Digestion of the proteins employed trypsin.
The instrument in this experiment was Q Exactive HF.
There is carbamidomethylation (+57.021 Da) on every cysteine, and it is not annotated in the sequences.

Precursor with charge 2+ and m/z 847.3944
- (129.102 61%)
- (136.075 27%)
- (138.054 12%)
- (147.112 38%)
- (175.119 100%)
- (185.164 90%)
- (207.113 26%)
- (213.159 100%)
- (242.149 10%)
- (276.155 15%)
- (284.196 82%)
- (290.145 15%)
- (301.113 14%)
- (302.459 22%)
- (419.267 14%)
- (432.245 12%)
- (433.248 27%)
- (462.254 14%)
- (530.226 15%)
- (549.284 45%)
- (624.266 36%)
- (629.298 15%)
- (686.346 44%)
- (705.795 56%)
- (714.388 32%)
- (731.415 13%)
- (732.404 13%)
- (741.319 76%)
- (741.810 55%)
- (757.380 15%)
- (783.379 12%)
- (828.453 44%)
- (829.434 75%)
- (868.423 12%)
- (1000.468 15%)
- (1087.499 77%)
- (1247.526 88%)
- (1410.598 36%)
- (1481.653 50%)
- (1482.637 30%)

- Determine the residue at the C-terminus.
  The residue is lysine (K).

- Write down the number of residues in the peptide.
  Residue count: 15.

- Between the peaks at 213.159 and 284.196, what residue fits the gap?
  Spacing 71.037 -> alanine (A), residue mass 71.037.

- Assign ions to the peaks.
  - 147.112: y1
- 276.155: y2
- 462.254: y4
- 549.284: y5
- 686.346: y6
- 757.380: y7
- 1000.468: y9
- 1087.499: y10
- 1247.526: y11
- 624.266: y11(2+)
- 1410.598: y12
- 705.795: y12(2+)
- 741.319: y13(2+)
- 213.159: b2
- 284.196: b3
- 129.102: y1-18
- 868.423: y8-17
- 185.164: a2
- 136.075: Y immonium

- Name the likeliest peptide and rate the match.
  LVAYCSDQAHSSVEK
Certainty: 0.99